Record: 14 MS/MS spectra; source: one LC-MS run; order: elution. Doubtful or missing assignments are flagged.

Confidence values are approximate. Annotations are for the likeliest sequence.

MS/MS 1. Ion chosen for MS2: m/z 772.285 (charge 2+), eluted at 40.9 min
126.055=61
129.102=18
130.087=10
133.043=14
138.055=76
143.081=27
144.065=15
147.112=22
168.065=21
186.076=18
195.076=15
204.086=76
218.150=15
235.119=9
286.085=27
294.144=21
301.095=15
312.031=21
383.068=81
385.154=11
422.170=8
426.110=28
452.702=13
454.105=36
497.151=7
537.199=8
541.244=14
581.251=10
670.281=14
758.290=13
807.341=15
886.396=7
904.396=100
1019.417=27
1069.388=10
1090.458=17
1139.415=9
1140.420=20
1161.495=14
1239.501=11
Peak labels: 147.112 (y1 +K), 218.150 (y2 +A), 541.244 (y4 +C[Carbamidomethyl]Y), 670.281 (y5 +E), 807.341 (y6 +H), 904.396 (y7 +P), 452.702 (y7++), 1019.417 (y8 +D), 1090.458 (y9 +A), 1161.495 (y10 +A), 581.251 (y10++), 312.031 (b2 +C[Trioxidation]C[Carbamidomethyl]), 383.068 (b3 +A), 454.105 (b4 +A), 129.102 (y1-H2O), 130.087 (y1-NH3), 426.110 (a4), 143.081 (internal AA), 235.119 (internal PH), 758.290 (internal PHEC[Carbamidomethyl]YA), 133.043 (immonium C(cam))
Candidate: C[Trioxidation]C[Carbamidomethyl]AAADPHEC[Carbamidomethyl]YAK
Estimated confidence: 90%

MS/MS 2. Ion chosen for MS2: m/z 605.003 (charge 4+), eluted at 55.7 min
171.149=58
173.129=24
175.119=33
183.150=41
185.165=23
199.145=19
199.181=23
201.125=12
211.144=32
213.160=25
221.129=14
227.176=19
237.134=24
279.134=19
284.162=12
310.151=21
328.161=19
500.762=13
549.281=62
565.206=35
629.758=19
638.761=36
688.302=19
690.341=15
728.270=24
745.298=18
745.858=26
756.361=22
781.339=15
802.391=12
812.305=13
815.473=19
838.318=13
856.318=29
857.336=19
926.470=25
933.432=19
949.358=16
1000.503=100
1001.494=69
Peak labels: 328.161 (y3 +HTA), 638.761 (y11++), 688.302 (y12++ +V), 781.339 (y13++ +W), 565.206 (b5), 728.270 (b6 +Y), 856.318 (b7 +Q), 310.151 (y3-H2O), 629.758 (y11-H2O++), 838.318 (b7-H2O)
Candidate: SPC[Carbamidomethyl]YGYQWVSEEHEEAHHTA
Estimated confidence: 90%

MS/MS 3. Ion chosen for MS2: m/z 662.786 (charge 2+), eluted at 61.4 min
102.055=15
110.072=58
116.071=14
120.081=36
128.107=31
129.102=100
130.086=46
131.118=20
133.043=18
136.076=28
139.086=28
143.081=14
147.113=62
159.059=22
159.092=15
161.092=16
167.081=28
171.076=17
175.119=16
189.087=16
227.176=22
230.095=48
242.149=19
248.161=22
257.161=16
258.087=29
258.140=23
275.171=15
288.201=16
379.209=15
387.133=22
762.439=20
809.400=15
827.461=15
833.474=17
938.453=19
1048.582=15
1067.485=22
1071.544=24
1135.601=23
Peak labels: 147.113 (y1 +K), 275.171 (y2 +Q), 809.400 (y6), 938.453 (y7 +E), 1067.485 (y8 +E), 258.087 (b2 +[Delta:H(2)C(2)]-C[Carbamidomethyl]A), 387.133 (b3 +E), 129.102 (y1-H2O), 130.086 (y1-NH3), 257.161 (y2-H2O), 258.140 (y2-NH3), 159.059 (a1), 230.095 (a2), 102.055 (immonium E), 120.081 (immonium F), 133.043 (immonium C(cam))
Candidate: [Delta:H(2)C(2)]-C[Carbamidomethyl]AEENC[Carbamidomethyl]FIQK
Estimated confidence: 85%

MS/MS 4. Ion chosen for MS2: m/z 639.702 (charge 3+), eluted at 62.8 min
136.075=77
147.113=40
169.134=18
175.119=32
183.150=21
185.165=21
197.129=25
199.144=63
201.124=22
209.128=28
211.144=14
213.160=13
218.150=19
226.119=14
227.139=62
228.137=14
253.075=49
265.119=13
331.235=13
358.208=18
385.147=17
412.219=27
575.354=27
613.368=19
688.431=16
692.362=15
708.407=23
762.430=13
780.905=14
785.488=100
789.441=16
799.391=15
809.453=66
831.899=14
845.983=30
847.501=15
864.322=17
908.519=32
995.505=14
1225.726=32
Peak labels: 175.119 (y1 +R), 575.354 (y5), 688.431 (y6 +L), 785.488 (y7 +P), 1225.726 (y11), 613.368 (y11++), 789.441 (y14++ +NTH), 845.983 (y15++ +I), 227.139 (b2 +[Delta:H(2)C(2)]-LS), 358.208 (y3-NH3), 209.128 (b2-H2O), 199.144 (a2), 183.150 (internal PL-CO), 201.124 (internal SI), 211.144 (internal PL)
Candidate: [Delta:H(2)C(2)]-LSINTHPSQKPLSITVR
Estimated confidence: 40%

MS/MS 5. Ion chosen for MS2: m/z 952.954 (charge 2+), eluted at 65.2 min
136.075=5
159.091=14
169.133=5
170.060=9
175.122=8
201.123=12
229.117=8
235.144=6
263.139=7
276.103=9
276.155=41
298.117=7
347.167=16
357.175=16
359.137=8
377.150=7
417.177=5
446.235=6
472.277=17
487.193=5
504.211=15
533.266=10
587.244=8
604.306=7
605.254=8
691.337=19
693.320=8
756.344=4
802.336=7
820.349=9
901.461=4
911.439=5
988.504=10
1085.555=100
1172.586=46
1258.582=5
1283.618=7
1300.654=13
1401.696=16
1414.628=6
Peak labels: 175.122 (y1 +R), 347.167 (y3 +GD), 1172.586 (y12), 1300.654 (y13 +Q), 1401.696 (y14 +T), 229.117 (b2 +DI), 357.175 (b3 +Q), 504.211 (b4 +M[Oxidation]), 605.254 (b5 +T), 1283.618 (y13-NH3), 587.244 (b5-H2O), 201.123 (a2), 359.137 (internal QM[Oxidation]T-H2O), 377.150 (internal QM[Oxidation]T)
Candidate: DIQM[Oxidation]TQT[Dehydrated]PSSLSASLGDR
Estimated confidence: 10%
Could also be: DIQM[Oxidation]TQTPSS[Dehydrated]LSASLGDR - 5%; DIQM[Oxidation]TQTPS[Dehydrated]SLSASLGDR - 5%; DIQM[Oxidation]TQTPSSLS[Dehydrated]ASLGDR - 5%
The fragments leave the site open.

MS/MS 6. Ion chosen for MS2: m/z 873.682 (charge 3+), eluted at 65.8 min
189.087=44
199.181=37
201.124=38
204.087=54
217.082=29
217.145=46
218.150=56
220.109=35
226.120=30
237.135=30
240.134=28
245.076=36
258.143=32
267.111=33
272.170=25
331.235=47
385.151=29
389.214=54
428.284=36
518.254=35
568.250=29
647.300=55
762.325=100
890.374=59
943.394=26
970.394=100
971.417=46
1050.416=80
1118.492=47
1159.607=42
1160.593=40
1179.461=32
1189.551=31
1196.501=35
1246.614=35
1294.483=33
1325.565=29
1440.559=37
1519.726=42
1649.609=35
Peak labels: 389.214 (y3 +NQK), 518.254 (y4 +E), 647.300 (y5 +E), 762.325 (y6 +D), 890.374 (y7 +Q), 1050.416 (y8 +C[Carbamidomethyl]), 1179.461 (y9 +E), 1294.483 (y10 +D), 1649.609 (y13 +PEE), 217.082 (b2 +DT), 970.394 (b7), 1196.501 (b9 +PE), 1440.559 (b11 +ED), 258.143 (y2-NH3), 385.151 (b3-H2O), 189.087 (a2), 245.076 (internal ED), 267.111 (internal EH), 568.250 (internal VEHW[Oxidation])
Candidate: DTWVEHW[Oxidation]PEEDEC[Carbamidomethyl]QDEENQK
Estimated confidence: 50%
Could also be: DTWVEH[Oxidation]WPEEDEC[Carbamidomethyl]QDEENQK - 20%
The fragments leave the site open.

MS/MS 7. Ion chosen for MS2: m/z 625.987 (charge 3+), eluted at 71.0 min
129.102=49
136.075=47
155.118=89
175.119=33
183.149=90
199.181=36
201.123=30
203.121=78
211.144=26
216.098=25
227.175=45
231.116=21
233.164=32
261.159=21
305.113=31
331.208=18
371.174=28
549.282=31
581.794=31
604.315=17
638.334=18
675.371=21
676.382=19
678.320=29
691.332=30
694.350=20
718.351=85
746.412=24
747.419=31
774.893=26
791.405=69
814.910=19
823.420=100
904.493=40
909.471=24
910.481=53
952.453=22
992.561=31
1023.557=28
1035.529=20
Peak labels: none
Candidate: unassigned

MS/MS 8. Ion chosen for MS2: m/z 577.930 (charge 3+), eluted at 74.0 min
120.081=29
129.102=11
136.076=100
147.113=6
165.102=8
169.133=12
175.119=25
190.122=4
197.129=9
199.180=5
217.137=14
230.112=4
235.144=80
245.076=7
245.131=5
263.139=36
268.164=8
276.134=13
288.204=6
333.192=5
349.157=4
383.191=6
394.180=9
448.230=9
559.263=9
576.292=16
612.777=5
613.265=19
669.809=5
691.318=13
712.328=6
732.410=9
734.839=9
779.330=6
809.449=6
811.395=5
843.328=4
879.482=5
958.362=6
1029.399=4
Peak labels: 175.119 (y1 +R), 288.204 (y2 +I), 448.230 (y3 +C[Carbamidomethyl]), 576.292 (y4 +Q), 691.318 (y5 +D), 958.362 (y7 +D[Cation:Al]Q), 1029.399 (y8 +A), 613.265 (y10++ +PV), 669.809 (y11++ +L), 263.139 (b2 +YV), 394.180 (b3 +M), 559.263 (y4-NH3), 245.131 (b2-H2O), 235.144 (a2), 169.133 (internal PV-CO), 197.129 (internal PV), 268.164 (internal PVA), 136.076 (immonium Y)
Candidate: YVMLPVADQDQC[Carbamidomethyl]IR and an aluminium ion in place of three protons (+23.958 Da), position not fixed by the fragments
Estimated confidence: 90%

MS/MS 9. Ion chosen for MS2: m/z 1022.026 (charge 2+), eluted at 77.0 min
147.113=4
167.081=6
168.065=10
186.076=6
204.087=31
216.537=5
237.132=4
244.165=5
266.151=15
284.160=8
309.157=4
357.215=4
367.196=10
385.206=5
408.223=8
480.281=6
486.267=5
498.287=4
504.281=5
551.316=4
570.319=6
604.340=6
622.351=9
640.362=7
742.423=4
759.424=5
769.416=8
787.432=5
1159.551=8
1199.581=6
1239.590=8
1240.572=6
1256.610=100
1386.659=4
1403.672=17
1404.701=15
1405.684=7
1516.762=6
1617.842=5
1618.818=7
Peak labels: 147.113 (y1 +K), 1159.551 (y10), 1256.610 (y11 +P), 1403.672 (y12 +F), 1516.762 (y13 +L), 1617.842 (y14 +T), 640.362 (b7), 787.432 (b8 +F), 1239.590 (y11-NH3), 1386.659 (y12-NH3), 309.157 (b4-H2O), 408.223 (b5-H2O), 622.351 (b7-H2O), 769.416 (b8-H2O), 266.151 (internal PSV-H2O), 284.160 (internal PSV), 385.206 (internal PSVT)
Candidate: AAPSVTLFPPSSE[Carbamidomethyl]ELQANK
Estimated confidence: 20%
Could also be: AAPSVTLFPPSSEE[Carbamidomethyl]LQANK - 20%
The fragments leave the site open.

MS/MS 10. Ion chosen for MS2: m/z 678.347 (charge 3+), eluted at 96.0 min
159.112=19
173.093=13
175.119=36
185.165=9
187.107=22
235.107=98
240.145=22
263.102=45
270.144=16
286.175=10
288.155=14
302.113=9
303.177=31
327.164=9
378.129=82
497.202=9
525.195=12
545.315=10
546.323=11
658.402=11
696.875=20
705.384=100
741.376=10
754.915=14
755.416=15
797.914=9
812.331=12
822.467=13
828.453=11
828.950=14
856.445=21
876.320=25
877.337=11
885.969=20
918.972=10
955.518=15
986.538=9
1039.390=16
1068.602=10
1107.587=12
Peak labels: 175.119 (y1 +R), 303.177 (y2 +Q), 705.384 (y11++), 754.915 (y12++ +V), 828.453 (y13++ +F), 885.969 (y14++ +D), 263.102 (b2 +DF), 378.129 (b3 +D), 525.195 (b4 +F), 696.875 (y11-NH3++), 235.107 (a2), 497.202 (a4), 755.416 (y12++ isotope), 828.950 (y13++ isotope)
Candidate: DFDFVPPVVRW[Oxidation]LNEQR
Estimated confidence: 25%
Could also be: DFDFVP[Oxidation]PVVRWLNEQR - 5%; DFDFVPP[Oxidation]VVRWLNEQR - 5%
The fragments leave the site open.

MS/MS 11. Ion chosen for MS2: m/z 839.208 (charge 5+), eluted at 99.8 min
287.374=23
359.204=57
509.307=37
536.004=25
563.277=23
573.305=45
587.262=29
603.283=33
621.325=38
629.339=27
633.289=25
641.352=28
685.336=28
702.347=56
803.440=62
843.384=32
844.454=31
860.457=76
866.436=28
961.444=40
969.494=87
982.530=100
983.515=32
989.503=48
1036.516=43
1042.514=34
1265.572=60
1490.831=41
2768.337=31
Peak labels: 843.384 (y7), 1265.572 (y11), 633.289 (y11++), 573.305 (b5), 702.347 (b6 +E), 969.494 (b9 +PLG), 509.307 (internal PLGLQ)
Candidate: VC[Carbamidomethyl]SLLEPLGLQC[Carbamidomethyl]TFIN[Deamidated]DFFTYHIRHGEVHC[Carbamidomethyl]GTNVR with an M+1 precursor
Estimated confidence: 35%
Could also be: VC[Carbamidomethyl]SLLEPLGLQC[Carbamidomethyl]TFINDFFTYHIRHGEVHC[Carbamidomethyl]GTNVR with an M+2 precursor - 20%; VC[Carbamidomethyl]SLLEPLGLQ[Deamidated]C[Carbamidomethyl]TFINDFFTYHIRHGEVHC[Carbamidomethyl]GTNVR with an M+1 precursor - 5%
Deamidation and a 13C precursor both add about 1 Da.

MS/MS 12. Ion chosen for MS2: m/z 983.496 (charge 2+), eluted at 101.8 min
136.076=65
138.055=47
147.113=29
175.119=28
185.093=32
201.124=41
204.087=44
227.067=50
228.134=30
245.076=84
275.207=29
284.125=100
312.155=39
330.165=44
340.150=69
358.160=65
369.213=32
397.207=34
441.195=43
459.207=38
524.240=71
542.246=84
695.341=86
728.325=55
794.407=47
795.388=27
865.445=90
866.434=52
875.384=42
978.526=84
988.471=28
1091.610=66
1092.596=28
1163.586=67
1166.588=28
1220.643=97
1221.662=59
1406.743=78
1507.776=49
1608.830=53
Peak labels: 147.113 (y1 +K), 275.207 (y2 +K), 695.341 (y6), 794.407 (y7 +V), 865.445 (y8 +A), 978.526 (y9 +L), 1091.610 (y10 +I), 1220.643 (y11 +E), 1406.743 (y12 +W), 1507.776 (y13 +T), 1608.830 (y14 +T), 245.076 (b2 +[Acetyl]-DS), 358.160 (b3 +I), 459.207 (b4 +T), 875.384 (b7 +TWE), 988.471 (b8 +I), 227.067 (b2-H2O), 340.150 (b3-H2O), 441.195 (b4-H2O), 542.246 (b5-H2O), 728.325 (b6-H2O), 330.165 (a3), 201.124 (internal SI)
Candidate: [Acetyl]-DSITTWEILAVSMSDKK
Estimated confidence: 90%

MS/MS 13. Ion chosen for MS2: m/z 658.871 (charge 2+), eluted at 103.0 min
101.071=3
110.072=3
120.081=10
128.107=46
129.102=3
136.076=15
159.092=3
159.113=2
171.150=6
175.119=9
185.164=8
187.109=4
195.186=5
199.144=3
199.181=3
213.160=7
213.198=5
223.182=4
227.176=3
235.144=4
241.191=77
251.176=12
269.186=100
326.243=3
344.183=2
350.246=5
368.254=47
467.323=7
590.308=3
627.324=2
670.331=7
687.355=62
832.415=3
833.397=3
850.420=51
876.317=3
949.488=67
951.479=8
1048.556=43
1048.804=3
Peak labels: 175.119 (y1 +R), 590.308 (y4 +WTQ), 687.355 (y5 +P), 344.183 (y5++), 850.420 (y6 +Y), 949.488 (y7 +V), 1048.556 (y8 +V), 269.186 (b2 +[Acetyl]-LL), 368.254 (b3 +V), 467.323 (b4 +V), 670.331 (y5-NH3), 832.415 (y6-H2O), 833.397 (y6-NH3), 251.176 (b2-H2O), 350.246 (b3-H2O), 128.107 (a1), 241.191 (a2), 171.150 (internal VV-CO), 185.164 (internal LV-CO), 199.144 (internal VV), 213.160 (internal LV), 101.071 (immonium Q), 136.076 (immonium Y), 159.092 (immonium W)
Candidate: [Acetyl]-LLVVYPWTQR
Estimated confidence: 75%

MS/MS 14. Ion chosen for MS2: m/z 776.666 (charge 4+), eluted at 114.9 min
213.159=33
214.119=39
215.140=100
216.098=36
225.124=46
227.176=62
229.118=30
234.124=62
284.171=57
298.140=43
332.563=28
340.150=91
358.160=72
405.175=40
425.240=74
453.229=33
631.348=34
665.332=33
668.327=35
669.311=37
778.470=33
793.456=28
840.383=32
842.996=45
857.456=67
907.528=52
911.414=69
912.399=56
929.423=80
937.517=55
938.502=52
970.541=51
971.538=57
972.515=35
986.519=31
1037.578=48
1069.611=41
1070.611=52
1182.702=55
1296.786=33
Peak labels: 284.171 (y2 +HK), 857.456 (y8), 970.541 (y9 +I), 1069.611 (y10 +V), 1182.702 (y11 +L), 778.470 (y14++ +FLI), 842.996 (y15++ +E), 1037.578 (y18++ +NFQ), 358.160 (b3 +ELD), 929.423 (b9), 971.538 (y17-H2O++), 225.124 (b2-H2O), 340.150 (b3-H2O), 453.229 (b4-H2O), 668.327 (b6-H2O), 669.311 (b6-NH3), 840.383 (b8-H2O), 911.414 (b9-H2O), 912.399 (b9-NH3), 215.140 (a2), 213.159 (internal LV), 214.119 (internal VN), 216.098 (internal NT), 227.176 (internal LI), 229.118 (internal LD), 405.175 (internal FQE), 1070.611 (y10 isotope)
Candidate: ELDINTDGAVNFQEFLILVIKM[Oxidation]GVAAHK with an M+2 precursor
Estimated confidence: 90%

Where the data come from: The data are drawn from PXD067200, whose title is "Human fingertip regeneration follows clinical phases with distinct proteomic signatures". The sample material stems from Homo sapiens. Experimental condition: material: wound fluid; clinical group: fingertip amputation wound; treatment: silicone finger cap. The proteins were cleaved with trypsin. Recorded on Q Exactive HF.